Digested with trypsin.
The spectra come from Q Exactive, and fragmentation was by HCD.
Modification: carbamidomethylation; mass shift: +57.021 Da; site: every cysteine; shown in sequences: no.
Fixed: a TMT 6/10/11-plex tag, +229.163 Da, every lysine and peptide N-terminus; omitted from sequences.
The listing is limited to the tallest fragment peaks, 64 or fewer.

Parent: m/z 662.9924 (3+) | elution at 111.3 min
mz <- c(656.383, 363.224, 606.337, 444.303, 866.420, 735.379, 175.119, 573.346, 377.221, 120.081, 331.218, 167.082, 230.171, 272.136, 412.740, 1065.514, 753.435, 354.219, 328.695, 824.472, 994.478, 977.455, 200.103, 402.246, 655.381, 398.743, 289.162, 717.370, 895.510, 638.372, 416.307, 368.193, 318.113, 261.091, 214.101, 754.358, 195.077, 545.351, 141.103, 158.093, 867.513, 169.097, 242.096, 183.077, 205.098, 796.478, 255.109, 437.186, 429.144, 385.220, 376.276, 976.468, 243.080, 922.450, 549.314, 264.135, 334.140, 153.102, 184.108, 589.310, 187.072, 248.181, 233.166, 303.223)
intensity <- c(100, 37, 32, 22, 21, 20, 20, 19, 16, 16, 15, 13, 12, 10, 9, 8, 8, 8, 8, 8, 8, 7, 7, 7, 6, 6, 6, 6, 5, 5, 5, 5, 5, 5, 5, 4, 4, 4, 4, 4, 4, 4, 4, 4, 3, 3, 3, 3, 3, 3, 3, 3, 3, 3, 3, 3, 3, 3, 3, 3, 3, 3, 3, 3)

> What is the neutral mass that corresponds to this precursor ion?
With 1.00728 as the proton mass, (m/z − 1.00728) × 3 = 1985.955 Da.

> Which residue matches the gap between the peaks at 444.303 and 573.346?
Peak-to-peak difference 129.043; matches glutamate (E), residue mass 129.043.

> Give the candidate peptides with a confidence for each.
* TLET(ph)PAAQMEGFLNR [high, 99%]

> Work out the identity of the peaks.
  120.081 imm. F
  141.103 internal-PA-CO
  158.093 y1-NH3
  169.097 internal-PA
  175.119 y1
  187.072 internal-EG
  200.103 internal-AQ
  205.098 internal-GF
  230.171 intact tag
  243.080 internal-ME-H2O
  261.091 internal-ME
  272.136 y2-NH3
  289.162 y2
  303.223 a1
  318.113 internal-MEG
  331.218 b1
  334.140 internal-EGF
  368.193 y6(2+)
  385.220 y3-NH3
  402.246 y3
  416.307 a2
  444.303 b2
  545.351 a3
  549.314 y4
  573.346 b3
  589.310 y5-NH3
  606.337 y5
  656.383 b4-H3PO4
  717.370 y6-H2O
  735.379 y6
  753.435 b5-H3PO4
  754.358 b4
  824.472 b6-H3PO4
  866.420 y7
  895.510 b7-H3PO4
  922.450 b6
  976.468 y8-H2O
  977.455 y8-NH3
  994.478 y8
  1065.514 y9

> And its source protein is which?
Spectrin beta chain, non-erythrocytic 1 (Sptbn1, Q62261), residues 2191 to 2205.

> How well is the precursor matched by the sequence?
Theory gives m/z 662.9901; the error is then +3.5 ppm.